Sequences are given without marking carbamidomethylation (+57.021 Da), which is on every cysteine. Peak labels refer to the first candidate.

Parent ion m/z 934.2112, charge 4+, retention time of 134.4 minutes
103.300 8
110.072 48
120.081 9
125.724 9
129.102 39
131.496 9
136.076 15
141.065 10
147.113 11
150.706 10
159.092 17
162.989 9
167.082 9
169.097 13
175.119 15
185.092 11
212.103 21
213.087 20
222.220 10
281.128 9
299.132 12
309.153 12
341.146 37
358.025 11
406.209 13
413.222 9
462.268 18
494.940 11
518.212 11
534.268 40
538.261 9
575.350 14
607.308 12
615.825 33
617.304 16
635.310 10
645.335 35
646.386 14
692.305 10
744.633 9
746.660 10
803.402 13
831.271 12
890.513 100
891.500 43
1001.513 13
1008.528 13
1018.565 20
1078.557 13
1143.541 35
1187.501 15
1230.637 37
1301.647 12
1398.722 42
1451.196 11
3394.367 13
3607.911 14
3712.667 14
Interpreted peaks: {"y8": 890.51, "y13": 1398.72, "internal PPPNQ": 534.27, "internal PDQ": 341.15, "y11": 1230.64, "b11": 1143.54, "y11^2": 615.83, "b3-H2O": 212.10, "y9": 1018.57, "y4": 462.27, "y1": 175.12, "y5": 575.35, "y6": 646.39, "y19-NH3^2": 1008.53, "internal PPPN": 406.21, "y11-NH3^2": 607.31, "internal PSN": 299.13, "internal PPN": 309.15, "b2-H2O": 141.07, "internal PPPNQT": 635.31, "internal PPNQT": 538.26, "immonium F": 120.08}
Sequence: GTAAENKENLDPSNLM(ox)PPPNQTPAPDQPFALSTVR - strong
Modifications: oxidation on M16 | Calculated mass: 3732.8054 Da | Precursor error: +2.8 ppm | Intensity explained: 49% | Precursor neutral mass: 3732.816 Da

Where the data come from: Sample organism: Homo sapiens. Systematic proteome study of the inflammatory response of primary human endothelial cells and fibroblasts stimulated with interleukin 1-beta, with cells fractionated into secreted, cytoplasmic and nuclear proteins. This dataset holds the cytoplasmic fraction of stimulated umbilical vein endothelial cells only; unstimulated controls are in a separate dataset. The sample: strain: HUVEC (primary human umbilical vein endothelial cells); material: endothelial cells; treatment: interleukin 1-beta; extract: cytoplasmic fraction; method: Q Exactive, data-dependent acquisition, label-free. Proteins were proteolysed with trypsin. MS/MS fragmentation: HCD.